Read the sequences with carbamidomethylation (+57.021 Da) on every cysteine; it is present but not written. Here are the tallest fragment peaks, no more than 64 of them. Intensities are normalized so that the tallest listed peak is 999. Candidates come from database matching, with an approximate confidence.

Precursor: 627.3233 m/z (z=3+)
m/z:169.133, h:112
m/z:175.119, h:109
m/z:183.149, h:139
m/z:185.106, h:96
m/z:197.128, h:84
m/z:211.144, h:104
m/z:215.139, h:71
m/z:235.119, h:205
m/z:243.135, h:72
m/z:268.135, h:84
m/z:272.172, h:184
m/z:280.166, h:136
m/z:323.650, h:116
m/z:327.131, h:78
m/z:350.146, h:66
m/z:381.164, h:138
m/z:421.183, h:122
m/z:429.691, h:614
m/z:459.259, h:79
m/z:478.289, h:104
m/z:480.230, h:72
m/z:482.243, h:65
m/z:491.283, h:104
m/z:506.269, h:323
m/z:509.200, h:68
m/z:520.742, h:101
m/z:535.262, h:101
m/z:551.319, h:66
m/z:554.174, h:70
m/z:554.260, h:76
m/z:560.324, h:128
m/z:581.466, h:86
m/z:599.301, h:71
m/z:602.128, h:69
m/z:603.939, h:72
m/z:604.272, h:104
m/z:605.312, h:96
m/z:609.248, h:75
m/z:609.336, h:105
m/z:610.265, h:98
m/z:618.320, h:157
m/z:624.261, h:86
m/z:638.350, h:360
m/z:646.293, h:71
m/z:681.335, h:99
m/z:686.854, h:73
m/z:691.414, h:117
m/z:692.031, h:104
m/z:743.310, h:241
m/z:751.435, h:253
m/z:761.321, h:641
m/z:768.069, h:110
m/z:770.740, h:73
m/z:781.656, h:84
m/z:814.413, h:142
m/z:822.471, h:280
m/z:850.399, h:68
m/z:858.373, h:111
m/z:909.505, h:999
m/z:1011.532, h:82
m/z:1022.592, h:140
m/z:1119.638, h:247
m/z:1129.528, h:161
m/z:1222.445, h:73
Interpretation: HPEGPQDPLSALFSSLGK
Confidence: 99%
Other contenders: none close
Chemical formula: C84H130N22O27
Intensity explained: 62%
Bonds covered: 11 of 17
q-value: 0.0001
Organism: Toxoplasma gondii
Order not shown by the fragments: H1-P2, P5-Q6, S14-K18
Peak annotations:
  183.149 int. PL-28
  211.144 int. PL
  235.119 b2
  323.650 b6^2+
  381.164 b7^2+
  421.183 b4
  429.691 b8^2+
  491.283 y5
  506.269 y15^3+
  520.742 b10-18^2+
  551.319 y11-18^2+
  560.324 y11^2+
  624.261 int. PEGPQD
  638.350 y6
  646.293 b6
  743.310 b7-18
  751.435 y7
  761.321 b7
  814.413 y16-18^2+
  822.471 y8
  858.373 b8
  909.505 y9
  1022.592 y10
  1119.638 y11
  1129.528 b11

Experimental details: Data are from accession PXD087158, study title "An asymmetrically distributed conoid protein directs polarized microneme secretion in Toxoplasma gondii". Taxonomy: Toxoplasma gondii ME49. Proximity-labelling proteomics in Toxoplasma gondii to map protein neighbourhoods of the inner conoid. CF5-TurboID samples were compared with cytosolic TurboID controls, and N- and C-terminal ICAT TurboID fusions were compared with matching controls, with two to three biological replicates each. Sample details: extract: streptavidin enrichment of biotinylated proteins, in-gel tryptic digest. Protein cleavage by trypsin.